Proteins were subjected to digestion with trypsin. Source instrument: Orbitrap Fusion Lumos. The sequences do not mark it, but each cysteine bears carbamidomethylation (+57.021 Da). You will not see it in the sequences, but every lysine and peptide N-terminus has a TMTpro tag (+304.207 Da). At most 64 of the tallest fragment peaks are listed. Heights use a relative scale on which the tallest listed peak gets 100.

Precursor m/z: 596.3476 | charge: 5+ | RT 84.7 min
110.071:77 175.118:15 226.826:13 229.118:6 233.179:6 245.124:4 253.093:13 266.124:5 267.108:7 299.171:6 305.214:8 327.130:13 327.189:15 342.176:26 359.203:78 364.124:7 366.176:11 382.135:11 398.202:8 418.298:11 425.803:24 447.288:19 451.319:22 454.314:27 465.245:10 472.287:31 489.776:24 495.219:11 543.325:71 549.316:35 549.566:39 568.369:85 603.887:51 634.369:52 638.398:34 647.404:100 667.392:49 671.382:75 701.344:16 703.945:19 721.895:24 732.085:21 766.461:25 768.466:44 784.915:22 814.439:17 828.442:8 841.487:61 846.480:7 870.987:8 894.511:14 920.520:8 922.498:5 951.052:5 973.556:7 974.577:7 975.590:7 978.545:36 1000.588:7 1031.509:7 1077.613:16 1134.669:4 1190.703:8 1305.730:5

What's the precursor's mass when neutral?
It is 2976.702 Da, since (m/z − 1.00728) × 5 gives that value.

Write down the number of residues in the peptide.
Residues: 22.

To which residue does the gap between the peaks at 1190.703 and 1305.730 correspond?
The gap comes to 115.027. The residue that fits is aspartate (D), residue mass 115.027.

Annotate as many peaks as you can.
647.404 b7++, 568.369 b5++, 359.203 y3, 110.071 Imm-H, 671.382 y6, 543.325 y5, 841.487 y8, 634.369 b12+++, 603.887 b6++, 667.392 b13+++, 768.466 b9++, 978.545 y9, 638.398 b7-H2O++, 472.287 y4, 454.314 b3++, 342.176 y3-NH3, 766.461 y7-H2O, 425.803 b2++, 721.895 y13++, 489.776 y9++, 732.085 b15+++, 703.945 b8++, 1077.613 y10, 175.118 y1, 327.189 y6-H2O++, 894.511 b11++, 253.093 int. HD, 382.135 int. EHD, 418.298 b1, 495.219 int. IEHD, 366.176 int. HDI, 465.245 int. HDIV, 1190.703 y11, 305.214 whole tag, 1000.588 b13++, 364.124 int. EHD-H2O, 267.108 int. EH, 229.118 int. LD, 299.171 int. GLQ, 951.052 b12++, 1305.730 y12, 245.124 y2-NH3

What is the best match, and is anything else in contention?
LKGLDASIEHDIVHGLQALPSR
Probability correct: 99%

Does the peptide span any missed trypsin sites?
The number of missed sites is 1: after K2.

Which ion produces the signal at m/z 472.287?
The signal at m/z 472.287 corresponds to y4, namely the last 4 residues (LPSR), charge 1+.

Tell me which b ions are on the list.
b1, b2, b3, b5, b6, b7, b8, b9, b11, b12, b13 and b15.